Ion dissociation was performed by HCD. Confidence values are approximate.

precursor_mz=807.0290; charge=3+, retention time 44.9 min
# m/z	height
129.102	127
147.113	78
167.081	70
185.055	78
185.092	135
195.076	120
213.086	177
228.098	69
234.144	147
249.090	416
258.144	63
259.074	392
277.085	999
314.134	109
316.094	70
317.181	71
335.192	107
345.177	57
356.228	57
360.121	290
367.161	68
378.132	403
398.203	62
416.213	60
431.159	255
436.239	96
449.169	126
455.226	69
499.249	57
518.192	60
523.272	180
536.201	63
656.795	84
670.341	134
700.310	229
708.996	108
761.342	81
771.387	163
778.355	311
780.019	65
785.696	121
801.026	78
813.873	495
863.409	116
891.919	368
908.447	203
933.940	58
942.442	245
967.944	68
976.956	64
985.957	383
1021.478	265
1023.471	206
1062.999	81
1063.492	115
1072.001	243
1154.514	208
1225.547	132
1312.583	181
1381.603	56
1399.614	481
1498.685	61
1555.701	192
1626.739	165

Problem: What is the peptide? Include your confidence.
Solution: M[+15.9949]ETASTGVAGVSSAMDHTFSTTSK - very strong, 99%

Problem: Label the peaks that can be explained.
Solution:
129.102	y1-H2O
147.113	y1
213.086	b2-CH4SO
234.144	y2
249.090	a2
258.144	int TGV
259.074	b2-H2O
277.085	b2
314.134	b3-CH4SO
317.181	y3-H2O
335.192	y3
345.177	int STGV
360.121	b3-H2O
378.132	b3
431.159	b4-H2O
436.239	y4
449.169	b4
518.192	b5-H2O
523.272	y5
536.201	b5
656.795	y12²⁺
670.341	y6
700.310	y13²⁺
771.387	y7
778.355	y15²⁺
785.696	p-CH4SO³⁺
801.026	p-H2O³⁺
813.873	y16²⁺
863.409	y17²⁺
891.919	y18²⁺
908.447	y8
942.442	y19²⁺
976.956	y20-H2O²⁺
985.957	y20²⁺
1021.478	y21²⁺
1023.471	y9
1062.999	y22-H2O²⁺
1063.492	y22-NH3²⁺
1072.001	y22²⁺
1154.514	y10
1225.547	y11
1312.583	y12
1381.603	y13-H2O
1399.614	y13
1498.685	y14
1555.701	y15
1626.739	y16

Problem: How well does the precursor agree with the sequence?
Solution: Error in ppm: -1.1 (calculated m/z 807.0299).